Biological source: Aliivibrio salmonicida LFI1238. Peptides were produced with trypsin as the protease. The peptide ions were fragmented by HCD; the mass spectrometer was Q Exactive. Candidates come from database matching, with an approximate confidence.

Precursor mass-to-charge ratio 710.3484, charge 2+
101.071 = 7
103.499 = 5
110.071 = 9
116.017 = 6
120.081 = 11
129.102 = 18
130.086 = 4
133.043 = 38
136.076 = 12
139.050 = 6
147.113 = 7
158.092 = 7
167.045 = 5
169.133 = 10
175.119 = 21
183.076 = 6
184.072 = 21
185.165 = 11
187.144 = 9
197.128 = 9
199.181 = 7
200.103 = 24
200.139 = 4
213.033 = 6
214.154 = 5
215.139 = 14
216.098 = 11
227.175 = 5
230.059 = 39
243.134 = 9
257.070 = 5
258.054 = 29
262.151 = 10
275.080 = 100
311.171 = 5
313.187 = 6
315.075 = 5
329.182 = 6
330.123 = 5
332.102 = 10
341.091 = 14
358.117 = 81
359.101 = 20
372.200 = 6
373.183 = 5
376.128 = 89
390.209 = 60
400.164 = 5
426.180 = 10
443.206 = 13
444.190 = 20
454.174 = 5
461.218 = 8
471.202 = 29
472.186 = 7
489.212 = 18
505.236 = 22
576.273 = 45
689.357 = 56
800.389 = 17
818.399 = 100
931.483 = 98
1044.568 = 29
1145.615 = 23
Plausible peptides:
1. C(cam)NTLIELADQSR, probability 99%
Formula: C57H98N18O22S; Theoretical neutral mass: 1418.6824 Da; Mass error: -0.1 ppm; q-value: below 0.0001
Interpreted peaks: y7 = 818.399, b2 = 275.080, y8 = 931.483, b3 = 376.128, b3-H2O = 358.117, y3 = 390.209, y6 = 689.357, y5 = 576.273, a1 = 133.043, b2-NH3 = 258.054, b4-H2O = 471.202, y9 = 1044.568, y10 = 1145.615, y4 = 505.236, y1 = 175.119, b3-NH3 = 359.101, b4 = 489.212, y7-H2O = 800.389, internal TL = 215.139, internal NT = 216.098, y2 = 262.151, internal TL-CO = 187.144, internal TL-H2O = 197.128, internal IE = 243.134, a4 = 461.218, immonium Q = 101.071, internal LI-CO = 199.181, b4-NH3 = 472.186, y1-NH3 = 158.092, internal NTL = 329.182, y3-H2O = 372.200, y3-NH3 = 373.183, b2-H2O = 257.070, internal NTL-H2O = 311.171, internal LI = 227.175